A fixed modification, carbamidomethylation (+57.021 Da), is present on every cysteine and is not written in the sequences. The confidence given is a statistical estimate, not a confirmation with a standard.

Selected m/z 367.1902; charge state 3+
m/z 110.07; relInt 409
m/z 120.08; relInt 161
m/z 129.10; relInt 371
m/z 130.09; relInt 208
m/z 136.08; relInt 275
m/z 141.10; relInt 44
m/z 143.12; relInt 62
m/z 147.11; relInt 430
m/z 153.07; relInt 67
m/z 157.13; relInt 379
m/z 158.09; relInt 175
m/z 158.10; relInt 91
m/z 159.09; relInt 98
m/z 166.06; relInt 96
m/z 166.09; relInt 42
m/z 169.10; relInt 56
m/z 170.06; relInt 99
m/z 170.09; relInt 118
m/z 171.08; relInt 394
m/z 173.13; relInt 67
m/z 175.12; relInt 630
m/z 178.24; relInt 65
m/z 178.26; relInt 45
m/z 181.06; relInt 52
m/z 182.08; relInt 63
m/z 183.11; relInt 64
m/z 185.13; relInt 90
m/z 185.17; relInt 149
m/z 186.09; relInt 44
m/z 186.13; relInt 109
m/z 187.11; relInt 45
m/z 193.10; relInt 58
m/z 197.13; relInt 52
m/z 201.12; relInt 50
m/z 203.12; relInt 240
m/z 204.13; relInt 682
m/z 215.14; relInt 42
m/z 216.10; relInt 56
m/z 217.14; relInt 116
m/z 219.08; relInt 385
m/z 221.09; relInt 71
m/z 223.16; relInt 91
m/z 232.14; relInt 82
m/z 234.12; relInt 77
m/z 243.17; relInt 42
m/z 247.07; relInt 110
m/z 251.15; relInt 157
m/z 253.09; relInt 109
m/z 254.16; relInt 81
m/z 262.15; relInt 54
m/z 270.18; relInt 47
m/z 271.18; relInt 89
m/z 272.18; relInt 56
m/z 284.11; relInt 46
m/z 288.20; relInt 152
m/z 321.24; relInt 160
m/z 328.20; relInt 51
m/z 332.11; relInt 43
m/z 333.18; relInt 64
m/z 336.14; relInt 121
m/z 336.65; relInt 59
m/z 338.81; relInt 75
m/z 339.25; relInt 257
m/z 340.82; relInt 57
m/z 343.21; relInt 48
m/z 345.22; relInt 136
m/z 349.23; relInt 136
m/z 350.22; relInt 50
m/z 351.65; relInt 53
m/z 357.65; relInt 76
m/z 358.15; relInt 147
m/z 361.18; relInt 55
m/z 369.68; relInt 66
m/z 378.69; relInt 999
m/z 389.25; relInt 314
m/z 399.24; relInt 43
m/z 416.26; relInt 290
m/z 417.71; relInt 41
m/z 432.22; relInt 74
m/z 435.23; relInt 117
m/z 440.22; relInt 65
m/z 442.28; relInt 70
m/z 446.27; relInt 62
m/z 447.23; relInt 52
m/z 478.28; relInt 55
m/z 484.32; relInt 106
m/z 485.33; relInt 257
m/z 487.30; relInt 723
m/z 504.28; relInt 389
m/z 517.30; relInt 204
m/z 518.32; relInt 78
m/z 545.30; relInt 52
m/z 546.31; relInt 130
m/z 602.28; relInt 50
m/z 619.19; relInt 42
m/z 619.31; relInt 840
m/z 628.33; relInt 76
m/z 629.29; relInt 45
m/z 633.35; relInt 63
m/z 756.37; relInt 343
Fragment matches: y1 +R at 175.12, y2 +L at 288.20, y3 +T at 389.25, y4 +D at 504.28, y5 +D at 619.31, y6 +H at 756.37, y6 2+ at 378.69, y7 2+ +L at 435.23, y1-NH3 at 158.09, y2-NH3 at 271.18, y3-H2O 2+ at 186.13, y5-NH3 at 602.28, y6-H2O 2+ at 369.68, a2 at 203.12, precursor-H2O 3+ at 361.18, internal DDT at 332.11, internal VLH at 350.22, immonium H at 110.07
Putative peptide: MVLHDDTLR
How sure: 0.99
Mods: none
Error: -0.4 ppm
Bond coverage: 7 of 8
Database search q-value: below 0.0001
Residues whose order the peaks leave open: M1-V2

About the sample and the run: Sample: Moorella thermoacetica ATCC 39073. Conditions of this sample: strain: ATCC 39073. Proteins were proteolysed with trypsin. MS2 spectra: HCD, acquired on Orbitrap Fusion Lumos.